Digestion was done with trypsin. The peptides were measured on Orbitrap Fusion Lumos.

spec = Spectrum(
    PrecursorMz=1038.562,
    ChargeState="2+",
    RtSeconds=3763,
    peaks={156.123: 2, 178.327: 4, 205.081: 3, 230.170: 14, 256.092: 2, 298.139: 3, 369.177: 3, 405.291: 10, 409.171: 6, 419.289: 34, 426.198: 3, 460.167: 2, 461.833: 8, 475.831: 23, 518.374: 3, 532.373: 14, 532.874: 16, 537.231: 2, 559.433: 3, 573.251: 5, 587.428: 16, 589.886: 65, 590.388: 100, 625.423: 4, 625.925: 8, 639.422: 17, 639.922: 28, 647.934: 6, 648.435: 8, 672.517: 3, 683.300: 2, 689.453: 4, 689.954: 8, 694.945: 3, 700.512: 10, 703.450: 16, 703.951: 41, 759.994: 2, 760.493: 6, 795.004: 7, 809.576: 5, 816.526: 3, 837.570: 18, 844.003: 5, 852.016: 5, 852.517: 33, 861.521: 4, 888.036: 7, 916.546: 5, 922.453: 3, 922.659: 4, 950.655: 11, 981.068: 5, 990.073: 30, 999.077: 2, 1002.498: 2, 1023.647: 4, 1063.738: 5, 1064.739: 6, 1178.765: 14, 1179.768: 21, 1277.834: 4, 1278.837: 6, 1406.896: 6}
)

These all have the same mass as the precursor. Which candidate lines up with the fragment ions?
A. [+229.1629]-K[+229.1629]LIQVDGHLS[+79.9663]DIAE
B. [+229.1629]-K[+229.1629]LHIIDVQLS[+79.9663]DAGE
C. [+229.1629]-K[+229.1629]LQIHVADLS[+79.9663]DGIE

Option B, [+229.1629]-K[+229.1629]LHIIDVQLS[+79.9663]DAGE.

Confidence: 0.99
Explained peaks: y2 = 205.081, b1 = 587.428, b2 = 700.512, b3 = 837.570, b4 = 950.655, b5 = 1063.738, b6 = 1178.765, b7 = 1277.834, b7 2+ = 639.422, b8 2+ = 703.450, b9 2+ = 759.994, y5-H3PO4 = 460.167, y6-H3PO4 = 573.251, b11-H3PO4 2+ = 852.016, a1 = 559.433, a2 = 672.517, a3 = 809.576, a4 = 922.659, intact tag = 230.170, b5 isotope = 1064.739, b7 isotope = 1278.837